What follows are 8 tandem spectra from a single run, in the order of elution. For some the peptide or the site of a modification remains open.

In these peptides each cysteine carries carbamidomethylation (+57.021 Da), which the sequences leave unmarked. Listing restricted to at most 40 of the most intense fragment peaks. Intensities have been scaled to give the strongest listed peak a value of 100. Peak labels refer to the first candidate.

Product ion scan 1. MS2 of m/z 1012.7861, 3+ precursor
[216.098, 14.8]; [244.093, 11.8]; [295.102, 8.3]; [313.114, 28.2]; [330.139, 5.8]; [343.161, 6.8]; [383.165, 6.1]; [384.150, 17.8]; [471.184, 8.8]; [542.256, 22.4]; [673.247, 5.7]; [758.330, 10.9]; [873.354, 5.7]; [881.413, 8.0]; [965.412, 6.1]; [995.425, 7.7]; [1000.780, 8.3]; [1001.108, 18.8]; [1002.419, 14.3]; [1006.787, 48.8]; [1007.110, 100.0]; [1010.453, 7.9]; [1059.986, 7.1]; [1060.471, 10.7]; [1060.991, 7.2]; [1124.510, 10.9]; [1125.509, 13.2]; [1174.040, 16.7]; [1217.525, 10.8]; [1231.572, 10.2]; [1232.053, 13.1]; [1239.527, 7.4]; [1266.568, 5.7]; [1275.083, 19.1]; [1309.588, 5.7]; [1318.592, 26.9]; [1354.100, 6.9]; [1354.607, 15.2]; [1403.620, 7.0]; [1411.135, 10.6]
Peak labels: b2 (216.098); b3-NH3 (313.114); b3 (330.139); b4-H2O (383.165); b4-NH3 (384.150); b5-NH3 (471.184); y4 (542.256); b7-NH3 (673.247); y6 (758.330); y7 (873.354); y15 2+ (881.413); y8 (1002.419); p-H2O 3+ (1006.787); p-NH3 3+ (1007.110); y17 2+ (1010.453); y18 2+ (1059.986); y19 2+ (1124.510); y20 2+ (1174.040); y10 (1217.525); y21 2+ (1231.572); b23-NH3 2+ (1239.527); y22-NH3 2+ (1266.568); y22 2+ (1275.083); y23-H2O 2+ (1309.588); y23 2+ (1318.592); y24 2+ (1354.100); y24 2+ M+1 (1354.607); b13 (1403.620); y25 2+ (1411.135)
Rank 1: QSNASSDVEVEEKETSVSKEDTDHEEK
ID confidence: very strong
Precursor mass error: +1.2 ppm | Protein match: PC4 and SFRS1-interacting protein (PSIP1, O75475) | Residues whose order the peaks leave open: Q1-S2, E14-V17, S18-K19, T22-D23, H24-K27

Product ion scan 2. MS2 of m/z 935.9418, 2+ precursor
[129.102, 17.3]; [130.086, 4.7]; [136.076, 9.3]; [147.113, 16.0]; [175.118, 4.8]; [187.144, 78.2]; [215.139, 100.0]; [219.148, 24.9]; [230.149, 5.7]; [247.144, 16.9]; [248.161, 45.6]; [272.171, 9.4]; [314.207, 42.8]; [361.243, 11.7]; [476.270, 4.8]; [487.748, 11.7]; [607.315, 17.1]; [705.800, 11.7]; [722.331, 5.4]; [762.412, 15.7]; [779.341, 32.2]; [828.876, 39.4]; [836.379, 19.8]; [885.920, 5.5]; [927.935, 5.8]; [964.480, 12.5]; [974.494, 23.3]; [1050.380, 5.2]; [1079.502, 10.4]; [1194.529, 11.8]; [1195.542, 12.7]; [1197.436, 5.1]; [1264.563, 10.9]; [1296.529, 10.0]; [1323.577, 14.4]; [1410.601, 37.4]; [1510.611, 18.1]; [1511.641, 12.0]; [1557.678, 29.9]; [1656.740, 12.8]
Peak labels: y1-H2O (129.102); y1-NH3 (130.086); y1 (147.113); a2 (187.144); b2 (215.139); internal-VF-CO (219.148); y2-H2O (230.149); internal-VF (247.144); y2 (248.161); b3 (314.207); y3 (361.243); y4 (476.270); y5 (607.315); y12 2+ (705.800); y6 (722.331); y13 2+ (779.341); y14 2+ (828.876); y7 (836.379); y8 (964.480); y9 (1079.502); y10 (1194.529); y10 M+1 (1195.542); b11 (1264.563); y11 (1323.577); y12 (1410.601); b13 (1510.611); y13 (1557.678); y14 (1656.740)
Rank 1: TIVFSEDDKNDMDITK
ID confidence: very strong
Precursor mass error: +1.3 ppm | Protein match: Outer kinetochore KNL1 complex subunit KNL1 (KNL1, Q8NG31) | Residues whose order the peaks leave open: T1-I2

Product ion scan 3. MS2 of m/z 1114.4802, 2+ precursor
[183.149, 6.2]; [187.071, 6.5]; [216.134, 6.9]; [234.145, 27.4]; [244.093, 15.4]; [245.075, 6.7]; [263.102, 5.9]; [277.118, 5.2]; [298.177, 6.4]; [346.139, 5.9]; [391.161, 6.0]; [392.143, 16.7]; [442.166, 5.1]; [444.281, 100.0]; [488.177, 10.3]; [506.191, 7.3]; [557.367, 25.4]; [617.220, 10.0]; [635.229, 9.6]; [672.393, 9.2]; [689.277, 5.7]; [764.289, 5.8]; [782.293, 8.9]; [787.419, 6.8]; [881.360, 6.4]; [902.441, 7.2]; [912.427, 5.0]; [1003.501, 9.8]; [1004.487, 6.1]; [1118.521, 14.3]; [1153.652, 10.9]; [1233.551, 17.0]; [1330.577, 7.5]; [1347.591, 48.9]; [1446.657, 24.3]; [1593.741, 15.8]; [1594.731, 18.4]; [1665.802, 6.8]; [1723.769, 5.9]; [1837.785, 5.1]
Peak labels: internal-GE (187.071); y2-H2O (216.134); y2 (234.145); b3 (244.093); internal-DE (245.075); internal-FD (263.102); internal-EF (277.118); internal-PIS (298.177); b4 (391.161); internal-EFD (392.143); y4 (444.281); b5-H2O (488.177); b5 (506.191); y5 (557.367); b6-H2O (617.220); b6 (635.229); y6 (672.393); b7-H2O (764.289); b7 (782.293); y7 (787.419); b8 (881.360); y8 (902.441); y9 (1003.501); y10 (1118.521); y11 (1233.551); y12-NH3 (1330.577); y12 (1347.591); y13 (1446.657); y14 (1593.741); y14 M+1 (1594.731); y16 (1837.785)
Rank 1: GGEFDEFVNDDTDDDLPISK
ID confidence: very strong
Precursor mass error: +0.8 ppm | Protein match: RNA polymerase-associated protein CTR9 homolog (CTR9, Q6PD62) | Residues whose order the peaks leave open: G1-E3, P17-I18, S19-K20

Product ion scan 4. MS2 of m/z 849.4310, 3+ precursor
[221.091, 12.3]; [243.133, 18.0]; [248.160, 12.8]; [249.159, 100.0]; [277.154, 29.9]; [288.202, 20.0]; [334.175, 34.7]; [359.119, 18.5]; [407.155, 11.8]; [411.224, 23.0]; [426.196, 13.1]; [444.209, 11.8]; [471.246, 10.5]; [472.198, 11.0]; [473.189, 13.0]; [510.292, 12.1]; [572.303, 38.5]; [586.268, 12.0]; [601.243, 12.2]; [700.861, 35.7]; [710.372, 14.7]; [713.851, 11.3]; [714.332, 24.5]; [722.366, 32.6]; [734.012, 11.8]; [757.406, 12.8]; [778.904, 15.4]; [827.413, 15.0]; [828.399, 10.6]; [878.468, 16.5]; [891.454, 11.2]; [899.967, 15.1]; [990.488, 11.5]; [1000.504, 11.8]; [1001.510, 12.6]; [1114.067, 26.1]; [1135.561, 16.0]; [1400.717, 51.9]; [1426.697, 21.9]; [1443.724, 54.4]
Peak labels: y2 (248.160); internal-GADD (359.119); internal-YGAD (407.155); y3 (411.224); internal-PEAQ (426.196); internal-DIEL (471.246); internal-DDIE (473.189); y4 (510.292); y12 2+ (700.861); y6 (710.372); y13 2+ (757.406); y15 2+ (878.468); y20 2+ (1114.067); y12 (1400.717)
Rank 1: (carb)-IYGADDIELLPEAQHKAEVYTK
ID confidence: moderate
Lower-ranked matches: IYGADDIELLPEAQHK(carb)AEVYTK - very weak
The doubt is over which residue is modified.
Protein match: C-1-tetrahydrofolate synthase, cytoplasmic (MTHFD1, P11586)

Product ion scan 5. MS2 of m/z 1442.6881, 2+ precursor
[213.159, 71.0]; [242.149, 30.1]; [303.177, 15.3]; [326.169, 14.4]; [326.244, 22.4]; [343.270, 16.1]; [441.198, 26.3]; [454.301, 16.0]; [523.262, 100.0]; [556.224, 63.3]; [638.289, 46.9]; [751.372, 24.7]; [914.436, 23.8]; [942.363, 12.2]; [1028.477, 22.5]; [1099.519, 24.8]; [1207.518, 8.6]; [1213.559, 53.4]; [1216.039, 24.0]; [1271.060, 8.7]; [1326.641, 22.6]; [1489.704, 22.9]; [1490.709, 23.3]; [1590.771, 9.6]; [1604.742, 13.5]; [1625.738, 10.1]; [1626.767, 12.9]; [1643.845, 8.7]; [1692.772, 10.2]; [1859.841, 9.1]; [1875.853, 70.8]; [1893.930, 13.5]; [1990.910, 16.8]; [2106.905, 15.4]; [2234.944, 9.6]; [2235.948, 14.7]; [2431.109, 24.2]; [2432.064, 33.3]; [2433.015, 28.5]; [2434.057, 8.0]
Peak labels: b2 (213.159); internal-LQ (242.149); y2 (303.177); internal-PVE (326.169); b3 (326.244); internal-PVED (441.198); b4 (454.301); y4 (523.262); internal-PVEDD (556.224); y5 (638.289); y6 (751.372); y7 (914.436); y8 (1028.477); y9 (1099.519); y21-NH3 2+ (1207.518); y10 (1213.559); y21 2+ (1216.039); y22-H2O 2+ (1271.060); y11 (1326.641); y12 (1489.704); y12 M+1 (1490.709); y13 (1604.742); y16 (1875.853); y19 (2234.944); y19 M+1 (2235.948)
Rank 1: VILQPVEDDPSSDYINANYIDGYQR
ID confidence: very strong
Precursor mass error: +1.9 ppm | Protein match: Receptor-type tyrosine-protein phosphatase kappa (PTPRK, Q15262) | Residues whose order the peaks leave open: V1-I2, P5-V6, E7-D9, P10-S12, G22-Y23, Q24-R25

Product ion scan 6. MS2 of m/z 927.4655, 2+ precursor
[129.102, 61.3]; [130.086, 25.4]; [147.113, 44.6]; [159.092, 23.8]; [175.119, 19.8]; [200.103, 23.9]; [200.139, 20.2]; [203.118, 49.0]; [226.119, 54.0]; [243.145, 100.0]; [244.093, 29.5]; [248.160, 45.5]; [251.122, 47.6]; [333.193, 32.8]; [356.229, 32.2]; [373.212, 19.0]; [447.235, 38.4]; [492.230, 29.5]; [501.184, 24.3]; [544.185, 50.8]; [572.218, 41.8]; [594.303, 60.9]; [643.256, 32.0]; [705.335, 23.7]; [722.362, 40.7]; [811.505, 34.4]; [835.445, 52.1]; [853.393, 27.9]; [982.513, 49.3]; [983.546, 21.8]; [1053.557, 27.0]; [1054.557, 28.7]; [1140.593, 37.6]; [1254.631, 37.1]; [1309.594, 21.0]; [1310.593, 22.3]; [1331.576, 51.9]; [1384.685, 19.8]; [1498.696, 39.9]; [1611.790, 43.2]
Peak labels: y1-H2O (129.102); y1-NH3 (130.086); y1 (147.113); imm. W (159.092); b2-NH3 (226.119); b2 (243.145); internal-EN (244.093); y2 (333.193); b3 (356.229); y3 (447.235); y4 (594.303); y5-NH3 (705.335); y5 (722.362); y6 (835.445); y7 (982.513); y8 (1053.557); y8 M+1 (1054.557); y9 (1140.593); y10 (1254.631); y12 (1498.696); y13 (1611.790)
Rank 1: (carb)-AKLDENSAFLQFNWK
ID confidence: very strong
Precursor mass error: +3.0 ppm | Protein match: Spectrin alpha chain, non-erythrocytic 1 (SPTAN1, Q13813) | Residues whose order the peaks leave open: A1-K2, D4-E5

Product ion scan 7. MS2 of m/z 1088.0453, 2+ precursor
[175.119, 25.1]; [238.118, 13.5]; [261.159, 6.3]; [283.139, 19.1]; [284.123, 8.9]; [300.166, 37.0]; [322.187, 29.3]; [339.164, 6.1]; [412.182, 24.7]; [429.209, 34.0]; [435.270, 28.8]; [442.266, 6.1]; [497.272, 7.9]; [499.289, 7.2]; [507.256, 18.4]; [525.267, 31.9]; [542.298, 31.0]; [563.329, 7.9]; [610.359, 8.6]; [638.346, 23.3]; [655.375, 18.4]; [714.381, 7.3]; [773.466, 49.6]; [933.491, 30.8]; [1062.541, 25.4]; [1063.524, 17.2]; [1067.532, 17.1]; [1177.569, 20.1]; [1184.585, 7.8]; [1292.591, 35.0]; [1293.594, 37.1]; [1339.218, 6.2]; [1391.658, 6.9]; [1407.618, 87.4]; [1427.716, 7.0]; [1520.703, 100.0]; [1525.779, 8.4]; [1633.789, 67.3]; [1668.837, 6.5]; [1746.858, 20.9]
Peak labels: y1 (175.119); internal-IF (261.159); b3-NH3 (283.139); b3 (300.166); y2 (322.187); b4-NH3 (412.182); b4 (429.209); y3 (435.270); internal-AKEI (442.266); b5-NH3 (525.267); b5 (542.298); y4 (563.329); b6-NH3 (638.346); b6 (655.375); y6 (773.466); y7 (933.491); y8 (1062.541); y9 (1177.569); y10 (1292.591); y10 M+1 (1293.594); y11 (1407.618); y12 (1520.703); y13 (1633.789); y14 (1746.858)
Rank 1: (carb)-GAKEIILDDDECPLQIFR
ID confidence: very strong
Precursor mass error: +3.8 ppm | Protein match: Afadin (AFDN, P55196) | Residues whose order the peaks leave open: G1-K3, P13-L14

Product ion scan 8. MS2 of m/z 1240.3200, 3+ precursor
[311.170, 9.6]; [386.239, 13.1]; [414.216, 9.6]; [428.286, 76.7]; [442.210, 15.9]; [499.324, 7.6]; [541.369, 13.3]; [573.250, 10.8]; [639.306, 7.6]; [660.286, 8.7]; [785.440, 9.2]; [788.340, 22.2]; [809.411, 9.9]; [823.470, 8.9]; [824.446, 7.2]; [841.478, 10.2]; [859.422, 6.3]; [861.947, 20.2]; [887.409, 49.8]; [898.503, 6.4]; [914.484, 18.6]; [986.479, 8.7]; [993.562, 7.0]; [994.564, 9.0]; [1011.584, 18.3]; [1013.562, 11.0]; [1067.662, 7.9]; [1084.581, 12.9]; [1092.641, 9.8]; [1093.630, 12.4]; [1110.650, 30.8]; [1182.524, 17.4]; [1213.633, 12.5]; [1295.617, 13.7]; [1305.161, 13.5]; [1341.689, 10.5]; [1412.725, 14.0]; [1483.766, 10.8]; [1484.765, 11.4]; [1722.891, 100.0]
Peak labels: internal-PAAA (311.170); b3 (386.239); y4 (428.286); internal-PMGGV (442.210); b4 (499.324); y5 (541.369); internal-PMGGVM (573.250); y7 (785.440); b7-H2O (823.470); b7-NH3 (824.446); b7 (841.478); y17 2+ (861.947); b8 (898.503); y8 (914.484); b9-NH3 (994.564); b9 (1011.584); y10 (1084.581); b10-H2O (1092.641); b10-NH3 (1093.630); b10 (1110.650); y11 (1213.633); y27 2+ (1305.161); y12 (1341.689); y13 (1412.725); y14 (1483.766); y14 M+1 (1484.765); y17 (1722.891)
Rank 1: (carb)-TLKIQDVGLVPMGGVMSGAVPAAAAQEAVEEDIPIAK
ID confidence: strong
Precursor mass error: +1.6 ppm | Protein match: Large ribosomal subunit protein bL12m (MRPL12, P52815) | Residues whose order the peaks leave open: T1-K3, Q5-V7, P11-V20, P21-A23, A28-V29, E31-D32, P34-K37

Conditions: The sample derives from Homo sapiens. Sample details: strain: LoVo. Protease: trypsin. Frag. method: HCD.